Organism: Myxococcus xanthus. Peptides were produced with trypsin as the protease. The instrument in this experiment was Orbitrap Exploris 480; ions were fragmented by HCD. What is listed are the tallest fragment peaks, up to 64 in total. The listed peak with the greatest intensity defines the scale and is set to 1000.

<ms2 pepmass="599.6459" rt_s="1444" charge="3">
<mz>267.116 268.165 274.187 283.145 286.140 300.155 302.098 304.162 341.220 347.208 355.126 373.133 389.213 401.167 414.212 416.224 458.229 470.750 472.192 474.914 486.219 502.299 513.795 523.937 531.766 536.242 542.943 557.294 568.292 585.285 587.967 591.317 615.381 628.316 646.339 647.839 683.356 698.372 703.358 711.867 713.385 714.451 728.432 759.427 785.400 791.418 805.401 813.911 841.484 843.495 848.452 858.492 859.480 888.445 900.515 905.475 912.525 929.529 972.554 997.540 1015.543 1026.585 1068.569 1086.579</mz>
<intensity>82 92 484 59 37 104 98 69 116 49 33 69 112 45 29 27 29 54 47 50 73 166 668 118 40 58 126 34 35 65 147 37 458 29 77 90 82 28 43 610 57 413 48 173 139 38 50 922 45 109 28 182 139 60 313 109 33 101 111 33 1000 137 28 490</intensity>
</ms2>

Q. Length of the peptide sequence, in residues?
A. It contains 14 residues.

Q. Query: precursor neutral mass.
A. The value is 1795.916 Da, the product of (m/z − 1.00728) and 3.

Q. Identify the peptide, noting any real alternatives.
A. GLGFGAK[Biotin]ITHREER
Confidence: 90%

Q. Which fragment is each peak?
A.
y2 304.162
y6²⁺ 414.212
y7²⁺ 470.750
y11³⁺ 523.937
y12³⁺ 542.943
y8²⁺ 647.839
y9²⁺ 683.356
y10-NH3²⁺ 703.358
y10²⁺ 711.867
y11²⁺ 785.400
y12-NH3²⁺ 805.401
y12²⁺ 813.911